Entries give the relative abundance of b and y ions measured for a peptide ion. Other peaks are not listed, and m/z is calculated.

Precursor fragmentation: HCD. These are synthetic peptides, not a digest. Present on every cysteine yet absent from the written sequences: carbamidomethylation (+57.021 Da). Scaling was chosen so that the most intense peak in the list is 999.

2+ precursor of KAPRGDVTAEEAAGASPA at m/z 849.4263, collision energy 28
187.108 859 y2
274.140 350 y3
402.198 40 y5
473.235 40 y6
577.794 90 b11++
613.312 210 b12++
625.342 40 b6
648.831 220 b13++
677.341 310 b14++
712.860 609 b15++
756.376 999 b16++
804.902 140 b17++
825.458 30 b8
896.495 40 b9
1025.537 60 b10
1154.580 70 b11
1225.617 100 b12
1296.654 80 b13
1424.713 80 b15
1511.745 60 b16

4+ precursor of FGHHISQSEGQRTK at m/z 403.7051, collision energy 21
205.097 20 b2
295.174 40 y5++
296.653 20 b5++
340.169 30 b6++
342.156 10 b3
378.535 30 y10+++
403.212 100 y7++
404.198 999 b7++
424.221 30 y11+++
447.714 20 b8++
467.241 40 y8++
469.908 110 y12+++
479.215 40 b4
488.915 330 y13+++
510.757 160 y9++
567.299 30 y10++
589.342 20 y5
635.829 50 y11++
805.416 10 y7

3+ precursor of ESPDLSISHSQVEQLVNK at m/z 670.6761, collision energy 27
147.113 89 y1
217.082 178 b2
261.156 267 y2
360.224 67 y3
473.308 44 y4
591.317 111 y10++
601.367 89 y5
634.833 333 y11++
691.375 311 y12++
730.409 133 y6
734.891 999 y13++
791.433 444 y14++
829.478 133 y7
848.947 400 y15++
897.473 844 y16++
940.989 44 y17++
1044.568 111 y9
1268.659 44 y11

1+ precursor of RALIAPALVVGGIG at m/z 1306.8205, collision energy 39
228.146 535 b2
303.166 214 y4
341.230 678 b3
454.314 999 b4
525.351 999 b5
693.441 535 b7
782.477 250 y9
806.525 392 b8
1231.788 250 b13

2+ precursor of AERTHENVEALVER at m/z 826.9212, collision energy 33
175.119 999 y1
357.188 250 b3
533.749 375 b9++
569.268 999 b10++
587.351 375 y5
598.307 250 y10++
625.810 250 b11++
724.337 250 b6
726.881 749 y12++
929.505 250 y8
1058.548 250 y9
1066.491 250 b9
1195.607 375 y10
1296.654 250 y11
1478.723 375 b13

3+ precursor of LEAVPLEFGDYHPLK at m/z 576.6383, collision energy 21
243.134 310 b2
314.171 150 b3
329.190 10 y5++
357.250 50 y3
413.239 100 b4
488.748 60 y8++
494.309 10 y4
510.292 20 b5
553.269 20 y9++
623.376 20 b6
657.372 30 y5
658.338 999 y11++
707.872 110 y12++
743.390 579 y13++
752.419 40 b7
772.399 10 y6
807.912 130 y14++
829.420 70 y7
976.489 60 y8
1105.531 30 y9
1315.668 20 y11

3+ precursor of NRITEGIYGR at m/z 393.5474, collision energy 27
175.119 110 y1
198.106 70 y3++
232.140 190 y2
243.145 20 b4++
254.648 20 y4++
271.151 80 b2
336.177 20 b6++
384.235 110 b3
395.204 999 y3
485.283 100 b4
508.288 80 y4
565.309 270 y5
614.326 110 b5
671.347 579 b6
694.352 50 y6
784.431 70 b7

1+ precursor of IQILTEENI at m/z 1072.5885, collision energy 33
132.102 10 y1
242.150 999 b2
246.145 40 y2
355.234 529 b3
375.187 20 y3
468.318 50 b4
569.366 30 b5
605.278 10 y5
698.408 20 b6
827.451 10 b7

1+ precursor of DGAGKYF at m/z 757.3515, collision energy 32
173.056 210 b2
244.093 330 b3
301.114 320 b4
329.150 140 y2
429.209 350 b5
457.245 180 y3
514.266 130 y4
592.273 999 b6
642.325 130 y6

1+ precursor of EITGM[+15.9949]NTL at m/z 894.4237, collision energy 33
243.134 500 b2
401.203 999 b4
494.228 464 y4
548.238 500 b5
551.249 571 y5
652.297 963 y6
662.281 428 b6

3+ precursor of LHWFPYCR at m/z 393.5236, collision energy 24
175.119 160 y1
251.150 410 b2
298.136 589 y4++
335.150 879 y2
437.230 619 b3
498.213 999 y3
584.298 569 b4
595.266 729 y4
681.351 60 b5

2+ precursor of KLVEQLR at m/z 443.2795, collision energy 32
175.119 100 y1
242.186 50 b2
288.203 20 y2
341.255 30 b3
416.262 120 y3
545.304 290 y4
644.373 999 y5
757.457 729 y6